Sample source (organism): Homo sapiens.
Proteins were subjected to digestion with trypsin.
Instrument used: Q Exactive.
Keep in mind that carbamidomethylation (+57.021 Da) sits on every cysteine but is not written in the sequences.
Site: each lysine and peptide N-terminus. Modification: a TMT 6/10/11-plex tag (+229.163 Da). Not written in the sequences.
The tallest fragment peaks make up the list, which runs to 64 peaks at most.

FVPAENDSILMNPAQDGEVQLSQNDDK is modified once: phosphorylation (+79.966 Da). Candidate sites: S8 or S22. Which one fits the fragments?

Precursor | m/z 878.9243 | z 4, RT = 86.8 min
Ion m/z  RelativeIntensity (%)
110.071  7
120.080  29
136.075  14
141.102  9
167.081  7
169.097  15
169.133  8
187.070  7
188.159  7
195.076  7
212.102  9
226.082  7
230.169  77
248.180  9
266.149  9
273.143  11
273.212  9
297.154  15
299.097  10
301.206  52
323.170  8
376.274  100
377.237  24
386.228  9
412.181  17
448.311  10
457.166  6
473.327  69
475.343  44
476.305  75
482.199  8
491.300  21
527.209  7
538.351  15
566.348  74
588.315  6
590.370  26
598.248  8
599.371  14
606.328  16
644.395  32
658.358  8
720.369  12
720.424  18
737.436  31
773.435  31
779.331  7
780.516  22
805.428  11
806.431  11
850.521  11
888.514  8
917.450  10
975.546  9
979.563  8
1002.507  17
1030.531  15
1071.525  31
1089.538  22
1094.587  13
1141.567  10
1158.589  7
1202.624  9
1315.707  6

So it is S22: FVPAENDSILMNPAQDGEVQLS(+79.97)QNDDK. Supporting ion data: b8 at 1089.538, b9 at 1202.624 and b10 at 1315.707. Fit: S22, not S8.

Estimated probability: 99%
Peak labels: y1 (376.274), y2 (491.300), y3 (606.328), y4 (720.369), b1 (377.237), b2 (476.305), b4 (644.395), b5 (773.435), b7 (1002.507), b8 (1089.538), b9 (1202.624), b10 (1315.707), y3-H2O (588.315), y6-H3PO4 (917.450), y7-H3PO4 (1030.531), y8-H3PO4 (1158.589), b8-H2O (1071.525), a2 (448.311), internal PAQ (297.154), internal PAEN (412.181), internal PAEND (527.209), internal PAQDGE (598.248), immonium F (120.080), whole tag (230.169)